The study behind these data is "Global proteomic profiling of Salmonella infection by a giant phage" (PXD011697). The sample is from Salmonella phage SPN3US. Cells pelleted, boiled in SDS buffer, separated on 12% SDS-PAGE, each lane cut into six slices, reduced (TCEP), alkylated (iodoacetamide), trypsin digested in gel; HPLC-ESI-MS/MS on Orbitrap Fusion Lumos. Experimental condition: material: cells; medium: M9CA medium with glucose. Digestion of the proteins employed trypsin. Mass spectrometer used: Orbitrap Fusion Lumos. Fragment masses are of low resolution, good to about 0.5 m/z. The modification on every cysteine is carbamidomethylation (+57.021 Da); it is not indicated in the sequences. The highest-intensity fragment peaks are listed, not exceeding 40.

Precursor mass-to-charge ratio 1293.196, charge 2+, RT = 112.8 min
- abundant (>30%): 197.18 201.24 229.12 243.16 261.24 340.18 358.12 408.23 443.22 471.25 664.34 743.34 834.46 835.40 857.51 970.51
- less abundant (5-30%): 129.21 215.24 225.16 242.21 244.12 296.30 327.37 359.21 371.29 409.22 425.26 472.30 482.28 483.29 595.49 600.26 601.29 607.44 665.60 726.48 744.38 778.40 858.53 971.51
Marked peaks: 261.24 [y(3)], 408.23 [y(4)], 607.44 [y(6)], 664.34 [y(7)], 834.46 [y(9)], 595.49 [y(12) 2+], 229.12 [b(2)], 358.12 [b(3)], 471.25 [b(4)], 600.26 [b(5)], 857.51 [b(7)], 970.51 [b(8)], 243.16 [y(3)-H2O], 340.18 [b(3)-H2O], 201.24 [a(2)], 443.22 [a(4)], 359.21 [b(3) 13C], 858.53 [b(7) 13C], 971.51 [b(8) 13C]
Sequence: DIELEKELLLEAQNLGLGAQFGGK (prob. 0.99)
Measured neutral mass: 2584.377 Da